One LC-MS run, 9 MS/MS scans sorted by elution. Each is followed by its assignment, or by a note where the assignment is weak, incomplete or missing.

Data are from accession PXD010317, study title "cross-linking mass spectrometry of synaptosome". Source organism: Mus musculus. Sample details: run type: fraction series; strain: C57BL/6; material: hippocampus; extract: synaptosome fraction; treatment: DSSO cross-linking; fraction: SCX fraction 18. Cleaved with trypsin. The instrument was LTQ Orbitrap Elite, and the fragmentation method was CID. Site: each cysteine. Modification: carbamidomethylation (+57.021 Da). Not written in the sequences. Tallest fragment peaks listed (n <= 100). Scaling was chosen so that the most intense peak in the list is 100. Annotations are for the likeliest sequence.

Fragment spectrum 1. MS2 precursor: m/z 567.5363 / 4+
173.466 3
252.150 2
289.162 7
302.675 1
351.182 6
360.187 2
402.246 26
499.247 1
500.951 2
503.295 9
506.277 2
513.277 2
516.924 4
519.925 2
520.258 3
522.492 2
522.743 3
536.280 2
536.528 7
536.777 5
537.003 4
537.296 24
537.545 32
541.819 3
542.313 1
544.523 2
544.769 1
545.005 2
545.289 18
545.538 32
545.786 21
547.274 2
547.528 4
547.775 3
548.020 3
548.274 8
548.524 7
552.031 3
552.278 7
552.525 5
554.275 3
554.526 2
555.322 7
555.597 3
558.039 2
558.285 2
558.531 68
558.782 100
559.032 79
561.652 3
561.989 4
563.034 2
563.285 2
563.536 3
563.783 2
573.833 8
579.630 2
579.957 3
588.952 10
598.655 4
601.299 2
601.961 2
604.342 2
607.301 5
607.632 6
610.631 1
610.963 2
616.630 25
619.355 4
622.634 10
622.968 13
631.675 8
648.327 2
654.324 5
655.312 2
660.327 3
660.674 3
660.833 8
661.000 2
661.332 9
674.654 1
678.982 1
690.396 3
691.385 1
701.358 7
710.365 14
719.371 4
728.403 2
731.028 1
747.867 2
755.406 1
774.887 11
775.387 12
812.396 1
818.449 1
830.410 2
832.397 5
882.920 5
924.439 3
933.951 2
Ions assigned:
402.246	y3
710.365	b12^2
622.968	b16^3 M+1
775.387	b13^2 M+1
774.887	b13^2
622.634	b16^3
588.952	b15^3
503.295	y4
661.332	b11^2 M+1
660.833	b11^2
701.358	y6-H2O
289.162	y2
351.182	y6-H2O^2
832.397	b14^2
882.920	b15^2
719.371	y6
516.924	b13^3
563.536	precursor-NH3^4 M+1
924.439	b16-H2O^2
660.327	b17^3
563.783	precursor-NH3^4 M+2
604.342	y5
563.034	precursor-H2O^4
563.285	precursor-NH3^4
513.277	b4
830.410	y7-H2O
360.187	y6^2
747.867	y13-H2O^2
252.150	y4^2
302.675	y5^2
755.406	b6
Hits: {"LRQDLEAEHVEVEDTTLNR": "99%"}
PTMs: none; Formula: C94H155N29O36; Theoretical neutral mass: 2266.1190 Da; Precursor mass error: -1.3 ppm; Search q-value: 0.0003

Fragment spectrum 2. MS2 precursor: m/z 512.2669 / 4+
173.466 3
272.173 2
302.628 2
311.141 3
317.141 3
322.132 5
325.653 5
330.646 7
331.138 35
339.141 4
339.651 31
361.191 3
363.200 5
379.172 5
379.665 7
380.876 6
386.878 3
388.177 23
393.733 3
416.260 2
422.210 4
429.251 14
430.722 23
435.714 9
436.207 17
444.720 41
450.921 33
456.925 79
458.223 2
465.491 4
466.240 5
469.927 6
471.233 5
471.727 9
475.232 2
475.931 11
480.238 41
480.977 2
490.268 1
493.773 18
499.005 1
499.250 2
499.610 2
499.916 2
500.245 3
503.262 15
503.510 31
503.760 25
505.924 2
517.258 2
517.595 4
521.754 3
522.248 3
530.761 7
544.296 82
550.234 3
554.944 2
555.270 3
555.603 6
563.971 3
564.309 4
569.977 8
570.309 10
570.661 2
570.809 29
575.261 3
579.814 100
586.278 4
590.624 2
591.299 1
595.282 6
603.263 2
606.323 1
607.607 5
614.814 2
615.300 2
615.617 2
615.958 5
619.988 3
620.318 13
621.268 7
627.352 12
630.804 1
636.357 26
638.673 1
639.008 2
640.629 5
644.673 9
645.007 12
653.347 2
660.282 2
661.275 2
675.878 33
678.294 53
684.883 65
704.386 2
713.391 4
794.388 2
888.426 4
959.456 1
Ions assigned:
579.814	y10^2
544.296	y9^2
456.925	y12^3
684.883	y12^2
678.294	b8
480.238	b11^2
444.720	b10^2
331.138	b8-NH3^2
675.878	y12-H2O^2
339.651	b8^2
570.809	y10-H2O^2
636.357	y11^2
388.177	b9^2
493.773	y8^2
436.207	b10-NH3^2
429.251	y7^2
645.007	y18^3 M+1
627.352	y11-H2O^2
475.931	y13^3
570.309	y16^3 M+1
471.727	b11-NH3^2
644.673	y18^3
435.714	b10-H2O^2
569.977	y16^3
330.646	b8-H2O^2
621.268	b7
379.665	b9-NH3^2
530.761	b12^2
595.282	b13^2
471.233	b11-H2O^2
379.172	b9-H2O^2
363.200	y9^3
888.426	b10
339.141	b4
586.278	b13-H2O^2
713.391	y13^2
522.248	b12-NH3^2
386.878	y10^3
311.141	b7^2
521.754	b12-H2O^2
550.234	b6
393.733	y6^2
660.282	b8-H2O
416.260	y3
603.263	b7-H2O
302.628	b7-NH3^2
704.386	y13-H2O^2
499.610	y14^3
630.804	b14^2
Hits: {"GGSHPNAGPLATEADRVIQR": "99%"}
PTMs: none; Formula: C85H140N30O29; Theoretical neutral mass: 2045.0402 Da; Precursor mass error: -0.9 ppm; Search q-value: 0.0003

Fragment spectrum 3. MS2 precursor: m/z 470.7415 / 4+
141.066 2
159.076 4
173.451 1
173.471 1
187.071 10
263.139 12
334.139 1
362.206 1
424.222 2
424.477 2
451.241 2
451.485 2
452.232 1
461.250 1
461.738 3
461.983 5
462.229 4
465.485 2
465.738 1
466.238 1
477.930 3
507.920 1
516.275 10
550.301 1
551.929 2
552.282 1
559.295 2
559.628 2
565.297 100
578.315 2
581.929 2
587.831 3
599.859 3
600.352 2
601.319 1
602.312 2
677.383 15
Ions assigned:
565.297	y15^3
187.071	b2
516.275	y14^3
159.076	a2
477.930	y13^3
587.831	y10^2
424.477	y15^4 M+1
424.222	y15^4
334.139	b3
466.238	precursor-H2O^4
Hits: {"GEFDGTVTFHHPVLPAR": "85%"}
PTMs: none; Formula: C86H126N24O24; Theoretical neutral mass: 1878.9377 Da; Precursor mass error: -0.4 ppm; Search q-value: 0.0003

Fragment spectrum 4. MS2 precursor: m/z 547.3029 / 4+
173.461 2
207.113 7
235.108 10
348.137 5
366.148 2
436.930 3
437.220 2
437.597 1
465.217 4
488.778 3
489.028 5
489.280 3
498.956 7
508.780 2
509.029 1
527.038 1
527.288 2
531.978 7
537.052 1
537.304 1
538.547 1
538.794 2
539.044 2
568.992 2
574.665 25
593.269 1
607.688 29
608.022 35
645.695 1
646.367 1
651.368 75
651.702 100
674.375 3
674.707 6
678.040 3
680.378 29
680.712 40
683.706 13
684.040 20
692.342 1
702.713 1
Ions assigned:
651.702	y16^3 M+1
651.368	y16^3
680.712	y17^3 M+1
608.022	y15^3 M+1
607.688	y15^3
680.378	y17^3
574.665	y14^3
235.108	b2
498.956	y12^3
207.113	a2
531.978	y13^3
489.028	y16^4 M+1
348.137	b3-H2O
465.217	b4
489.280	y16^4 M+2
436.930	y11^3
488.778	y16^4
437.220	a4
366.148	b3
593.269	b5
692.342	b6
Hits: {"FSMVQVWPVRQVRPVTEK": "90%"}
PTMs: none; Formula: C100H160N28O25S; Theoretical neutral mass: 2185.1830 Da; Precursor mass error: -0.2 ppm; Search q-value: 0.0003

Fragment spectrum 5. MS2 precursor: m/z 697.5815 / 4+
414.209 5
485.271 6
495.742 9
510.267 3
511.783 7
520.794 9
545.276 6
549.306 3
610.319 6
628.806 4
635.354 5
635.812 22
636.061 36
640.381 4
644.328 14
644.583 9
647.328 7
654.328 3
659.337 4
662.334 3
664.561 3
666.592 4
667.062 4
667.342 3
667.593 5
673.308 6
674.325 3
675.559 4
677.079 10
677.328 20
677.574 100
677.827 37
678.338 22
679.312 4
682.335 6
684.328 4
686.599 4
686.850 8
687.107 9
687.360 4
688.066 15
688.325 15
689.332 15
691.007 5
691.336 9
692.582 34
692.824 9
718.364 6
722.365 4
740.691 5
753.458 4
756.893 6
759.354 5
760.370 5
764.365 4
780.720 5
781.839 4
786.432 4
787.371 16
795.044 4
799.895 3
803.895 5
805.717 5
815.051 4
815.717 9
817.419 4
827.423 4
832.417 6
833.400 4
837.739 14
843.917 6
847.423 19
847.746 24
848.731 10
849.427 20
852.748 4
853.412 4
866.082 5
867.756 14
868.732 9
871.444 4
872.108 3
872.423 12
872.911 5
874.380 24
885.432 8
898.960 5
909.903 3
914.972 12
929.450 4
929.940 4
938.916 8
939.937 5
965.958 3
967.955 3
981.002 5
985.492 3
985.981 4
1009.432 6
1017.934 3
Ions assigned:
874.380	y14^2
520.794	b10^2
511.783	b10-H2O^2
1009.432	y17-NH3^2
485.271	b9^2
753.458	b7
781.839	y12^2
640.381	b6
549.306	b11^2
510.267	b5-NH3
1017.934	y17^2
909.903	y15^2
Hits: {"AARLDILDTAGQEEFGAMREQYM[Oxidation]R": "55%", "AARLDILDTAGQEEFGAM[Oxidation]REQYMR": "35%"}

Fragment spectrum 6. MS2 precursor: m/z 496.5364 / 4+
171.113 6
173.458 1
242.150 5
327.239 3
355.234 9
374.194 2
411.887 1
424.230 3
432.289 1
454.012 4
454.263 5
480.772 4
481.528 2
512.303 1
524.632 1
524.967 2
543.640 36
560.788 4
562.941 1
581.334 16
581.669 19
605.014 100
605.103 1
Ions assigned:
605.014	y16^3
543.640	y14^3
581.669	y15^3 M+1
581.334	y15^3
355.234	b4
171.113	b2
242.150	b3
454.263	y16^4 M+1
560.788	y9^2
454.012	y16^4
480.772	y8^2
327.239	a4
424.230	y7^2
524.967	y13^3 M+1
374.194	y9^3
512.303	b10^2
524.632	y13^3
432.289	b9^2
411.887	y10^3
Hits: {"AVALGKPILCLFRPQSGR": "90%"}
PTMs: only the fixed ones; Formula: C89H151N27O22S; Theoretical neutral mass: 1982.1248 Da; Precursor mass error: -4.2 ppm; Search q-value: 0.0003

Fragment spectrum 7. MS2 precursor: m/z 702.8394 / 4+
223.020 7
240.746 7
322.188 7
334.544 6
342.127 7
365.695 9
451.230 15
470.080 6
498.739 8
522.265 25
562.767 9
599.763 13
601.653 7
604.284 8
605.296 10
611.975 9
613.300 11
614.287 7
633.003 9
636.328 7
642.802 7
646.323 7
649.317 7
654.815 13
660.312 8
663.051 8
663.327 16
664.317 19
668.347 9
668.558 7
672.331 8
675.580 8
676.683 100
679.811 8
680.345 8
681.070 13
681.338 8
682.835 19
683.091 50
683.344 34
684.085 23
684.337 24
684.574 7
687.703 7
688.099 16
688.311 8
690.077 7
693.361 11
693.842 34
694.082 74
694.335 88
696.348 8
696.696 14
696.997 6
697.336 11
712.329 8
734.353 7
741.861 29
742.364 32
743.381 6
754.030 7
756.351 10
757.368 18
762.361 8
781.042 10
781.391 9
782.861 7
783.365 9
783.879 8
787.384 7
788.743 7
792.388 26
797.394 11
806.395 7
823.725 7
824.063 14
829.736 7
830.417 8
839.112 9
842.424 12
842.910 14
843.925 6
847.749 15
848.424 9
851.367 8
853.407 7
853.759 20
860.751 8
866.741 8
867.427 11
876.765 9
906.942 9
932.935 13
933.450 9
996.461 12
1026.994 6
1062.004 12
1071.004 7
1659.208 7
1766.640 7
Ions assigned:
742.364	y13^2 M+1
741.861	y13^2
792.388	y14^2
522.265	y4
451.230	y3
842.910	y15^2
654.815	b11-H2O^2
1062.004	b19-NH3^2
996.461	b8
867.427	b7
613.300	b10^2
756.351	b13-NH3^2
562.767	b9^2
906.942	y16^2
498.739	b8^2
783.879	y14-NH3^2
712.329	b12-H2O^2
604.284	b10-H2O^2
853.407	y22^3
829.736	b22^3
322.188	y2
1026.994	b18^2
Hits: {"YSAFRELEQTTDSKPLGESFAEFR": "90%"}
PTMs: none; Formula: C125H186N32O42; Theoretical neutral mass: 2807.3402 Da; Precursor mass error: -4.2 ppm; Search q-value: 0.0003

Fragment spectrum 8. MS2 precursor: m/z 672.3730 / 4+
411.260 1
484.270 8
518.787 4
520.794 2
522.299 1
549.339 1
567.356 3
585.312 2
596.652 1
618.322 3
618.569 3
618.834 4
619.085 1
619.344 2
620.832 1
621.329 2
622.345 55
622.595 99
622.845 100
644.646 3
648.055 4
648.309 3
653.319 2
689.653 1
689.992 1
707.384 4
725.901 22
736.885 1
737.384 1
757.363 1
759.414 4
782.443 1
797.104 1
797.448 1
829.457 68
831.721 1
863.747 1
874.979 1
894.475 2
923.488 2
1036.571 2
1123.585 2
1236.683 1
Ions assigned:
622.845	y23^4 M+2
622.595	y23^4 M+1
829.457	y23^3
622.345	y23^4
725.901	y13^2
484.270	y13^3
759.414	y21^3
707.384	y19^3
567.356	b6
621.329	y11^2 M+1
1123.585	b11
520.794	y9^2
585.312	y10^2
874.979	y16^2
620.832	y11^2
411.260	b4
797.104	y22^3
1236.683	b12
549.339	b6-H2O
782.443	y14^2
Hits: {"SLPLGVEELGQLPLAEGPCGRPLRK": "90%"}
PTMs: only the fixed ones; Formula: C118H200N34O35S; Theoretical neutral mass: 2685.4636 Da; Precursor mass error: -0.3 ppm; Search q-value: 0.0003

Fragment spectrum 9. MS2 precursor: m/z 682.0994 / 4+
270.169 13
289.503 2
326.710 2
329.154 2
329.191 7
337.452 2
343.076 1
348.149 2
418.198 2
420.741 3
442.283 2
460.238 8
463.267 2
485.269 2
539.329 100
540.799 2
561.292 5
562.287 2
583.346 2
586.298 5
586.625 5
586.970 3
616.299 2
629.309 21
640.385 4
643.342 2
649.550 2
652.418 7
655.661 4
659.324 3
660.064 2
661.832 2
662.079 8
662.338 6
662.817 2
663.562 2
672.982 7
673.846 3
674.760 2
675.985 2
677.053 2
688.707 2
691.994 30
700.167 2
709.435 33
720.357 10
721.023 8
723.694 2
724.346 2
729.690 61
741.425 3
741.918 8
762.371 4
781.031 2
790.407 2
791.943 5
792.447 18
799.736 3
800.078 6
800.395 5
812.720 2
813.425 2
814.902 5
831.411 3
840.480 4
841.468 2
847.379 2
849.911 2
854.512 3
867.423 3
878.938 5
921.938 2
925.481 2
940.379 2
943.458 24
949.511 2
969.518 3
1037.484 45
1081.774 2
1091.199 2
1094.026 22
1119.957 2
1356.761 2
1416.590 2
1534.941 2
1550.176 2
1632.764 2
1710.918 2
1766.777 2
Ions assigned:
539.329	y5
729.690	b19^3
1037.484	b18^2
709.435	y7
691.994	b18^3
943.458	b16^2
1094.026	b19^2
629.309	b16^3
270.169	y5^2
329.191	y3
672.982	b17^3
652.418	y6
586.298	b15^3
878.938	b15^2
814.902	b14^2
840.480	y8
969.518	y9
420.741	y8^2
799.736	b21^3
442.283	y4
485.269	y9^2
790.407	y14-NH3^2
326.710	y6^2
Hits: {"VDREALALCTDRDLQEMGIPLGPR": "90%"}
PTMs: only the fixed ones; Formula: C114H193N35O38S2; Theoretical neutral mass: 2724.3687 Da; Precursor mass error: -0.1 ppm; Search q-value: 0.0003